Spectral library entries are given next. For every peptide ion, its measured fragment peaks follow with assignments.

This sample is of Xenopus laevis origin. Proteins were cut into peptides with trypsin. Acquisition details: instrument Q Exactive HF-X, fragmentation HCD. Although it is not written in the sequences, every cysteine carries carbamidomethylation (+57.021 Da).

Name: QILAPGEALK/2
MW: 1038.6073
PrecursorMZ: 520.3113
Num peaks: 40
101.07 9 a1
110.07 12
120.08 9
129.07 11
129.10 23 y1-H2O
130.09 9 y1-NH3
136.08 10
147.11 18 y1
169.13 9
175.12 14
183.08 9
196.14 39
197.13 25
200.10 23
214.15 47 a2
224.14 17 b2-H2O
242.15 16 b2
260.20 8 y2
275.08 8
284.12 12 PGE internal
299.06 12
307.68 19 y6++
331.23 10 y3
337.22 8 b3-H2O
338.21 27 b3-NH3
355.16 24 APGE internal
370.21 11
408.26 10 b4-H2O
440.25 8
468.25 14 PGEAL internal
503.20 13
511.31 18 prec-H2O++
517.30 7 y5
599.35 8
614.35 100 y6
685.39 32 y7
691.38 8 b7-H2O
762.41 11 b8-H2O
798.47 34 y8
840.49 7
How sure: 99%

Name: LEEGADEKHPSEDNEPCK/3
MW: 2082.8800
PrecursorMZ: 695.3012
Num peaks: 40
102.06 12 imm E
110.07 12 imm H
129.10 19 y1-H2O
147.11 7 y1
214.96 8
215.14 100 a2
230.10 5 PC-CO internal
231.12 17
243.13 64 b2
258.09 13 PC internal
307.14 7 y2
404.20 54 y3
484.17 7
538.22 16 y9++
606.75 6 y10++
608.59 9
620.28 15
645.60 5
647.28 11 y5
651.60 11
672.25 6 PSEDNE internal
686.29 6
731.31 13
735.82 6
749.32 25
762.31 5 y6
792.83 8 y13++
856.86 25 y15++
860.35 6
878.37 9
891.35 5 y7
912.38 16 y16-H2O++
921.38 32 y16++
976.90 10 y17-H2O++
978.38 12 y8
985.90 19 y17++
991.45 12 b9-H2O
1075.44 65 y9
1212.49 15 y10
1438.57 6
How sure: 99%

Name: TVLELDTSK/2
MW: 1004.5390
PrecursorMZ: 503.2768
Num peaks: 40
101.07 8
110.07 3
120.08 2
128.11 4
129.10 8 y1-H2O
130.09 2 y1-NH3
134.08 2
136.08 7
147.11 4 y1
155.08 2
155.12 2
167.06 2
173.13 100 a2
175.12 2
183.15 3
185.16 2
201.12 26 b2
215.14 6 LE-CO internal
234.14 5 y2
243.13 9 LE internal
299.06 4
301.64 3
312.15 2 LDT-H2O internal
330.17 2 LDT internal
335.19 12 y3
392.74 2
450.22 8 y4
471.25 2 LELD internal
545.30 2 y5-H2O
563.30 16 y5
572.29 2
574.33 6
674.34 4 y6-H2O
687.41 3
692.35 15 y6
744.44 3
784.47 2
787.42 3 y7-H2O
805.43 45 y7
841.49 2
How sure: 99%

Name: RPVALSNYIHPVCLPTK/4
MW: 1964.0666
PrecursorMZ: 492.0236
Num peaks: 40
110.07 54 imm H
120.08 11
129.10 27 y1-H2O
130.09 11 y1-NH3
136.08 26 imm Y
147.11 16 y1
166.06 6
169.13 8 PV-CO internal
185.16 8
197.13 6 PV internal
202.08 14 SN internal
234.12 6
250.12 7 NY-CO internal
251.15 11 IH internal
254.16 13 b2
278.11 6 NY internal
301.64 14
345.21 25 y3
353.23 29 b3
357.16 6 PVC internal
365.14 13 SNY internal
370.69 6
396.27 28 a4
414.21 7 YIH internal
424.27 100 b4
467.25 7 y8-H2O++
470.24 7 PVCL internal
476.26 14 y8++
509.35 17 a5
537.35 28 b5
603.31 9
615.29 6
618.33 7 y5
624.38 6 b6
714.87 8 y12++
738.42 6 b7
740.37 10
771.40 11 y13++
814.45 62 y7
951.51 16 y8
How sure: 99%

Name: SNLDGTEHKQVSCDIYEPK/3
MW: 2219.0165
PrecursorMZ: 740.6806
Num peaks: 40
110.07 11 imm H
115.05 16
129.10 21 y1-H2O
136.08 21 imm Y
147.11 15 y1
157.06 20
167.05 8
174.09 18 a2
185.06 24 b2-NH3
200.14 7
202.07 8
202.08 100 b2
226.15 15 y2-H2O
244.17 91 y2
266.16 7 HK internal
270.14 16
299.06 23
301.64 33
315.17 7 b3
355.20 13 y3-H2O
359.03 16
373.21 7 y3
415.04 8
435.22 10
536.27 9 y4
553.27 8
661.36 12
668.30 9
895.92 25 y15++
944.44 8 y16-H2O++
944.93 10 y16-H2O++ 13C
953.43 33 y16++
992.97 7
1009.98 29 y17++
1011.44 28 y8
1047.50 10
1072.48 8
1110.51 11 b10
1238.57 11 y10
1662.71 7
How sure: 99%